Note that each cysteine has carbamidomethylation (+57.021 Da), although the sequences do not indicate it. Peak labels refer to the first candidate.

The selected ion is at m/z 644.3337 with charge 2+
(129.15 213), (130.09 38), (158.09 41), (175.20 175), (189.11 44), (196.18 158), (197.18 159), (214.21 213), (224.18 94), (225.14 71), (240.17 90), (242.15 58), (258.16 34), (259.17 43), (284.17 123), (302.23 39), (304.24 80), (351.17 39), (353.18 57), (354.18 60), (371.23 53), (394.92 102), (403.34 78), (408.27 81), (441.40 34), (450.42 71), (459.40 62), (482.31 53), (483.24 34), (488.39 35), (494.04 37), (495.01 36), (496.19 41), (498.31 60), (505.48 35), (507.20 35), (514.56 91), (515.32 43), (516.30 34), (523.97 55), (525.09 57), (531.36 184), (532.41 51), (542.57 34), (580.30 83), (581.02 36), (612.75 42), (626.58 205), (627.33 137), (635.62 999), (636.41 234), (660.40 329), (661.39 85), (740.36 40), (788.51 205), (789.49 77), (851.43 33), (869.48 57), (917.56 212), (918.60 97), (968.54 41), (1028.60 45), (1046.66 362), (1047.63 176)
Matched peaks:
m/z 175.20: y1
m/z 304.24: y2
m/z 403.34: y3
m/z 531.36: y4
m/z 660.40: y5
m/z 788.51: y6
m/z 394.92: y6^2
m/z 917.56: y7
m/z 459.40: y7^2
m/z 1046.66: y8
m/z 523.97: y8^2
m/z 580.30: y9^2
m/z 242.15: b2
m/z 371.23: b3
m/z 158.09: y1-NH3
m/z 1028.60: y8-H2O
m/z 224.18: b2-H2O
m/z 353.18: b3-H2O
m/z 354.18: b3-NH3
m/z 482.31: b4-H2O
m/z 740.36: b6-NH3
m/z 214.21: a2
m/z 635.62: precursor-H2O^2
m/z 532.41: y4 iso1
m/z 661.39: y5 iso1
m/z 789.49: y6 iso1
m/z 918.60: y7 iso1
m/z 1047.63: y8 iso1
Call: QLEEKEQVER (99%)
Modifications: none
Chemical formula: C53H90N16O21
Theoretical neutral mass: 1286.6466 Da
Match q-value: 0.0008
Protein's organism: Trypanosoma brucei
Precursor neutral mass: 1286.653 Da
Order not shown by the fragments: none

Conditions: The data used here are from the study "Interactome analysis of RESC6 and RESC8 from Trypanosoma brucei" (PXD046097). Species of origin: Trypanosoma brucei. Sample conditions: strain: procyclic form 29-13; material: mitochondrial extract; extract: streptavidin pulldown of biotinylated proteins; genotype: RESC8-TurboID, RESC14 RNAi. Peptides were generated by digestion with trypsin. How were the spectra acquired? On Orbitrap Fusion Lumos, using HCD. Fragment masses are of low resolution, good to about 0.5 m/z.